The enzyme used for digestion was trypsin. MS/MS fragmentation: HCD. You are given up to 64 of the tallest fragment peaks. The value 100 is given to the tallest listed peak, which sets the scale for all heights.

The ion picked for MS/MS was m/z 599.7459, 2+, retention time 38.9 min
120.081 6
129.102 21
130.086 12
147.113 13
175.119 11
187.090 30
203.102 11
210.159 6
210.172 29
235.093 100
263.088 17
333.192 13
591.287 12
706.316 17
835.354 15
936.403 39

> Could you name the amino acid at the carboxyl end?
It is lysine (K).

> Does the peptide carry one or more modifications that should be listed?
Yes, list methylthio (MMTS) blocking on C1.

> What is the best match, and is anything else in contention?
C[+45.9877]LTEDNGSWK, near certain

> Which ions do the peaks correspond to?
- y1-18, 129.102
- y1-17, 130.086
- y1, 147.113
- a2, 235.093
- b2, 263.088
- y2, 333.192
- y5, 591.287
- y6, 706.316
- y7, 835.354
- y8, 936.403

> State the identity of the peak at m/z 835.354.
You are looking at y7 at m/z 835.354, which corresponds to the last 7 residues (EDNGSWK), charge 1+.

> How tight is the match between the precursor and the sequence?
By calculation the m/z is 599.7470, which means an error of -1.8 ppm.

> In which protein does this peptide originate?
Uncharacterized protein ZC412.3 (ZC412.3, Q23307, Caenorhabditis elegans), residues 43 to 52 (shared; other genes: 1).